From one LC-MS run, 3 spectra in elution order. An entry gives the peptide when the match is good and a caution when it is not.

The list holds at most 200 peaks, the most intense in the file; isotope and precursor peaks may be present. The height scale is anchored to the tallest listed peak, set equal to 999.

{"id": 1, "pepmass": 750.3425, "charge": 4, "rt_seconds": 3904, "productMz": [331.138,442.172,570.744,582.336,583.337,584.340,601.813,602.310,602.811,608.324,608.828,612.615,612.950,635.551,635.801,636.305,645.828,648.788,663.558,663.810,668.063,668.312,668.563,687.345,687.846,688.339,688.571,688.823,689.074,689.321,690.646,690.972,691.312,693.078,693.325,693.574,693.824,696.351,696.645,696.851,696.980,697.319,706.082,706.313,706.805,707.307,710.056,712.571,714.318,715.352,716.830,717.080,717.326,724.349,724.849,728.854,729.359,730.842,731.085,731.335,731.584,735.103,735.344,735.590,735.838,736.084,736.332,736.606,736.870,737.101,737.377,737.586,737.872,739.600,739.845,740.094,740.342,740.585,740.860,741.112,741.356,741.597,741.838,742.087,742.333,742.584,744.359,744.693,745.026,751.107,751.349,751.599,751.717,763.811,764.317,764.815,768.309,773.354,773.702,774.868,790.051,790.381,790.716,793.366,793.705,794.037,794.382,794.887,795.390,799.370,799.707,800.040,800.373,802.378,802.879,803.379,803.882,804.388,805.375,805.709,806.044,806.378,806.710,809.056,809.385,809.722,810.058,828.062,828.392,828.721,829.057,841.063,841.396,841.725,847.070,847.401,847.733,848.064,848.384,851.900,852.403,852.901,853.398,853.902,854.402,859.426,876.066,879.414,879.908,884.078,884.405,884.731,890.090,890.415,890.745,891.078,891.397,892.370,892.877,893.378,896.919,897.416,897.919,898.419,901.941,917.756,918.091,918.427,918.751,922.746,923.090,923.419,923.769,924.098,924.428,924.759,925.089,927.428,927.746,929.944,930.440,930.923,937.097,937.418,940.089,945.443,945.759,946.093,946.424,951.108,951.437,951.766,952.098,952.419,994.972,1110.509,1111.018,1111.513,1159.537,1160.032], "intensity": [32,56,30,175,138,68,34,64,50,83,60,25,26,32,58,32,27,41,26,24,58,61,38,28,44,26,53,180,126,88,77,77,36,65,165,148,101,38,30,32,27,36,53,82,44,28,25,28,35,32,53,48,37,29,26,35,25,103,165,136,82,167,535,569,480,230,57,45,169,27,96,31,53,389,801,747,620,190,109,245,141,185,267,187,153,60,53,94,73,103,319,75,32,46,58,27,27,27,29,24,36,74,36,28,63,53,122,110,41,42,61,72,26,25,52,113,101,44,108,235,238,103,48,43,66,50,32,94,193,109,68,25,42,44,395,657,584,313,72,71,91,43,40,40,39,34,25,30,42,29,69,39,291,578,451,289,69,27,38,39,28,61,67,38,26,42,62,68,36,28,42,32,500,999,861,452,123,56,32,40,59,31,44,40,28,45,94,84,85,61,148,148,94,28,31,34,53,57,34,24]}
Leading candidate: (carb)-WTEGGGHSREGVDDQESLRPSNQQASK
Confidence in the match: 70%
Alternative assignments: another sequence or form - 30%
What each peak is:
| m/z | ion |
|---|---|
| 331.14 | b(2) |
| 442.17 | b(3)-18 |
| 570.74 | b(10)^2+ |
| 608.32 | y(11)^2+ |
| 608.83 | y(11)^2+ isotope |
| 635.55 | y(24)^4+ |
| 635.80 | y(24)^4+ isotope |
| 648.79 | b(12)^2+ |
| 693.08 | y(26)^4+ |
| 693.33 | y(26)^4+ isotope |
| 693.57 | y(26)^4+ 2nd isotope |
| 693.82 | y(26)^4+ 3rd isotope |
| 706.31 | b(13)^2+ |
| 715.35 | y(19)^3+ |
| 736.87 | y(13)^2+ |
| 737.38 | y(13)^2+ isotope |
| 744.36 | y(20)^3+ |
| 744.69 | y(20)^3+ isotope |
| 745.03 | y(20)^3+ 2nd isotope |
| 763.81 | b(14)^2+ |
| 764.32 | b(14)^2+ isotope |
| 764.82 | b(14)^2+ 2nd isotope |
| 768.31 | b(7) |
| 790.05 | y(21)^3+ |
| 790.38 | y(21)^3+ isotope |
| 790.72 | y(21)^3+ 2nd isotope |
| 794.38 | y(14)^2+ |
| 794.89 | y(14)^2+ isotope |
| 795.39 | y(14)^2+ 2nd isotope |
| 809.06 | y(22)^3+ |
| 809.39 | y(22)^3+ isotope |
| 809.72 | y(22)^3+ 2nd isotope |
| 810.06 | y(22)^3+ 3rd isotope |
| 828.06 | y(23)^3+ |
| 828.39 | y(23)^3+ isotope |
| 828.72 | y(23)^3+ 2nd isotope |
| 829.06 | y(23)^3+ 3rd isotope |
| 847.07 | y(24)^3+ |
| 847.40 | y(24)^3+ isotope |
| 847.73 | y(24)^3+ 2nd isotope |
| 848.06 | y(24)^3+ 3rd isotope |
| 851.90 | y(15)^2+ |
| 852.40 | y(15)^2+ isotope |
| 852.90 | y(15)^2+ 2nd isotope |
| 853.40 | y(15)^2+ 3rd isotope |
| 859.43 | y(8) |
| 890.09 | y(25)^3+ |
| 892.37 | b(16)^2+ |
| 892.88 | b(16)^2+ isotope |
| 893.38 | b(16)^2+ 2nd isotope |
| 923.77 | y(26)^3+ |
| 924.10 | y(26)^3+ isotope |
| 924.43 | y(26)^3+ 2nd isotope |
| 924.76 | y(26)^3+ 3rd isotope |
| 929.94 | y(17)^2+ |
| 930.44 | y(17)^2+ isotope |
| 951.44 | b(26)^3+ |
| 951.77 | b(26)^3+ isotope |
| 952.10 | b(26)^3+ 2nd isotope |
| 1110.51 | b(20)-17^2+ |
| 1111.02 | b(20)-17^2+ isotope |
| 1111.51 | b(20)-17^2+ 2nd isotope |

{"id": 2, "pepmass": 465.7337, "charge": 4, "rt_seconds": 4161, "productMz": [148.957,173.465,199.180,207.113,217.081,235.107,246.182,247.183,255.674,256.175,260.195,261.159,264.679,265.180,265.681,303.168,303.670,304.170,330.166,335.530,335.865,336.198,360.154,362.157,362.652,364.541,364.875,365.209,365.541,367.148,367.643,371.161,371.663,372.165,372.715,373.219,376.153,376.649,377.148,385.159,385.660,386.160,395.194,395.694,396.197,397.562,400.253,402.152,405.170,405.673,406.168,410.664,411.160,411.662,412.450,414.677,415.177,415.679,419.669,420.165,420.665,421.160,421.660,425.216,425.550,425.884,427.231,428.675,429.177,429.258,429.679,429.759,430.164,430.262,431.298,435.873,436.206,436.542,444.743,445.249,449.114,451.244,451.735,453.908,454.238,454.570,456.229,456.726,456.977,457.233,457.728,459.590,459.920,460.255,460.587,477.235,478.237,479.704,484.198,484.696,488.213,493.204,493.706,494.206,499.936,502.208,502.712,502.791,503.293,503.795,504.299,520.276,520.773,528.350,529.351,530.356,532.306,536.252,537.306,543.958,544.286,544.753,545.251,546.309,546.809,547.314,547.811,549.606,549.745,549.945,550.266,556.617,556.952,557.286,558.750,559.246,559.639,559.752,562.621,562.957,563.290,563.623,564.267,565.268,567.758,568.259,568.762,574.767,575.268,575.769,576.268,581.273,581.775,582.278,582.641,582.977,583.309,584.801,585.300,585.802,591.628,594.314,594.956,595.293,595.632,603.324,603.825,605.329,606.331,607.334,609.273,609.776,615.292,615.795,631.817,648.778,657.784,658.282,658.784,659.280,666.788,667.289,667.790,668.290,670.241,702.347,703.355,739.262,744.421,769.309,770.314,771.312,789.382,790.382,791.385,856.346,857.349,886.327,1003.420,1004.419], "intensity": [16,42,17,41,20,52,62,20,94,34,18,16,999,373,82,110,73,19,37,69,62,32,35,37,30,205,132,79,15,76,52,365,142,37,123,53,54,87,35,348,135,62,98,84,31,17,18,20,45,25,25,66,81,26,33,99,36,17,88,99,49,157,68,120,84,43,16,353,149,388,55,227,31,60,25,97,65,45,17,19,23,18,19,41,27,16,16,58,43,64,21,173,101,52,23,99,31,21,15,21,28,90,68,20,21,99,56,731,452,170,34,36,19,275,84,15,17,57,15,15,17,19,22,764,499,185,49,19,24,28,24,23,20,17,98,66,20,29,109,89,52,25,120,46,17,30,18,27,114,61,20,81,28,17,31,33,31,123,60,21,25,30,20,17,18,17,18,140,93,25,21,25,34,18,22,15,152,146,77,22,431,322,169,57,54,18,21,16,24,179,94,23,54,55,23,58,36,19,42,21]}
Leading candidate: SSEHDNVSFITDPGVKK
Confidence in the match: 99%
Modifications: none; Backbone bonds with an ion: 10 of 16; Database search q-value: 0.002; Cleavage: one end was not made by the enzyme
What each peak is:
| m/z | ion |
|---|---|
| 207.11 | int SF-28 |
| 217.08 | int SE |
| 235.11 | int SF |
| 261.16 | int FI |
| 264.68 | y(5)^2+ |
| 265.18 | y(5)^2+ isotope |
| 265.68 | y(5)^2+ 2nd isotope |
| 330.17 | int ITD |
| 335.53 | y(9)^3+ |
| 335.87 | y(9)^3+ isotope |
| 336.20 | y(9)^3+ 2nd isotope |
| 364.54 | y(10)^3+ |
| 364.88 | y(10)^3+ isotope |
| 365.21 | y(10)^3+ 2nd isotope |
| 365.54 | y(10)^3+ 3rd isotope |
| 372.72 | y(7)^2+ |
| 373.22 | y(7)^2+ isotope |
| 376.15 | b(7)-18^2+ |
| 376.65 | b(7)-17^2+ |
| 377.15 | b(7)-17^2+ isotope |
| 385.16 | b(7)^2+ |
| 385.66 | b(7)^2+ isotope |
| 386.16 | b(7)^2+ 2nd isotope |
| 397.56 | y(11)^3+ |
| 419.67 | b(8)-18^2+ |
| 420.17 | b(8)-17^2+ |
| 420.67 | b(8)-17^2+ isotope |
| 428.68 | b(8)^2+ |
| 429.18 | b(8)^2+ isotope |
| 429.26 | y(8)^2+ |
| 429.68 | b(8)^2+ 2nd isotope |
| 429.76 | y(8)^2+ isotope |
| 430.26 | y(8)^2+ 2nd isotope |
| 431.30 | y(4) |
| 477.24 | int FITD |
| 478.24 | int FITD isotope |
| 493.20 | b(9)-18^2+ |
| 493.71 | b(9)-18^2+ isotope |
| 494.21 | b(9)-18^2+ 2nd isotope |
| 502.21 | b(9)^2+ |
| 502.71 | b(9)^2+ isotope |
| 502.79 | y(9)^2+ |
| 503.29 | y(9)^2+ isotope |
| 503.80 | y(9)^2+ 2nd isotope |
| 504.30 | y(9)^2+ 3rd isotope |
| 528.35 | y(5) |
| 529.35 | y(5) isotope |
| 530.36 | y(5) 2nd isotope |
| 537.31 | y(10)-18^2+ |
| 546.31 | y(10)^2+ |
| 546.81 | y(10)^2+ isotope |
| 547.31 | y(10)^2+ 2nd isotope |
| 547.81 | y(10)^2+ 3rd isotope |
| 549.75 | b(10)-18^2+ |
| 558.75 | b(10)^2+ |
| 562.62 | y(15)^3+ |
| 562.96 | y(15)^3+ isotope |
| 563.29 | y(15)^3+ 2nd isotope |
| 563.62 | y(15)^3+ 3rd isotope |
| 591.63 | y(16)^3+ |
| 609.27 | b(11)^2+ |
| 609.78 | b(11)^2+ isotope |
| 657.78 | b(12)-18^2+ |
| 658.28 | b(12)-18^2+ isotope |
| 658.78 | b(12)-18^2+ 2nd isotope |
| 659.28 | b(12)-18^2+ 3rd isotope |
| 666.79 | b(12)^2+ |
| 667.29 | b(12)^2+ isotope |
| 667.79 | b(12)^2+ 2nd isotope |
| 668.29 | b(12)^2+ 3rd isotope |
| 670.24 | b(6) |
| 744.42 | y(7) |
| 769.31 | b(7) |
| 770.31 | b(7) isotope |
| 771.31 | b(7) 2nd isotope |
| 856.35 | b(8) |
| 857.35 | b(8) isotope |
| 1003.42 | b(9) |
| 1004.42 | b(9) isotope |

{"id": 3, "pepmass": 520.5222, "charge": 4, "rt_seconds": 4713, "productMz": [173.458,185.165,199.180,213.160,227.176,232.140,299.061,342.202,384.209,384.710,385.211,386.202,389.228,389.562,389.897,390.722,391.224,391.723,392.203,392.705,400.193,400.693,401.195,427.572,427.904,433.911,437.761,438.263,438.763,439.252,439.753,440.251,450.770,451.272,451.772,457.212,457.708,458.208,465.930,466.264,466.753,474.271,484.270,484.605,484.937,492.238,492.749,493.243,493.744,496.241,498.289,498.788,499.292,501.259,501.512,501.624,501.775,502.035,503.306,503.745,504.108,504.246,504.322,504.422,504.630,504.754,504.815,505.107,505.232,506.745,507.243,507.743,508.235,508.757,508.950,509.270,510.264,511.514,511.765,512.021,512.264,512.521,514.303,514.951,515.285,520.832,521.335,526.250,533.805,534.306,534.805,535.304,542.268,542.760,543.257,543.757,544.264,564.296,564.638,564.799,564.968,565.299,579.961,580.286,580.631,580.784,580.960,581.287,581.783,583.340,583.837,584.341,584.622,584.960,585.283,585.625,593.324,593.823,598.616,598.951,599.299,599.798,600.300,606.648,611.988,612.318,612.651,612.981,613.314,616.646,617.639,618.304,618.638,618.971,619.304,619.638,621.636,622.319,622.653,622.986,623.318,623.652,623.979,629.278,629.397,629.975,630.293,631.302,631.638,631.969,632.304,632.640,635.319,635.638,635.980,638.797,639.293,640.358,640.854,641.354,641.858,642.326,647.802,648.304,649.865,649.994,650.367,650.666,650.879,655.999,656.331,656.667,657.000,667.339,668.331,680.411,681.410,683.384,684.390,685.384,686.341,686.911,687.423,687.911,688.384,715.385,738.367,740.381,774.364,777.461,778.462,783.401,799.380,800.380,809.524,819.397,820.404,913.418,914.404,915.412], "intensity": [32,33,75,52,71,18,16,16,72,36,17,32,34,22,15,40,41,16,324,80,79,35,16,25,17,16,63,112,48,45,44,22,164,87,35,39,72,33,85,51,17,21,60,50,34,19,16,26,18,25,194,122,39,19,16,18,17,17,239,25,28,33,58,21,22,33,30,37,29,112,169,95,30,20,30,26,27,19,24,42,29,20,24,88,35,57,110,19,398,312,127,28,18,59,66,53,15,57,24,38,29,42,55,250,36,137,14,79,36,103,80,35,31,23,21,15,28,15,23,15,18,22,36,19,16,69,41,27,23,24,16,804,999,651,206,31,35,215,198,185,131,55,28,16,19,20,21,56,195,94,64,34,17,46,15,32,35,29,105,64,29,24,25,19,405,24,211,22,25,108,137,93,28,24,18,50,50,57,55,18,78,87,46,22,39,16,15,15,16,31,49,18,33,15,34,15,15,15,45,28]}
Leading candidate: no peptide assigned

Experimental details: Sample from Mus musculus. Experimental condition: run type: fraction series; strain: C57BL/6; material: hippocampus; extract: synaptosome fraction; treatment: DSSO cross-linking; fraction: SCX fraction 17. Digest: trypsin. The measurements used LTQ Orbitrap Elite as the mass spectrometer and CID for fragmentation.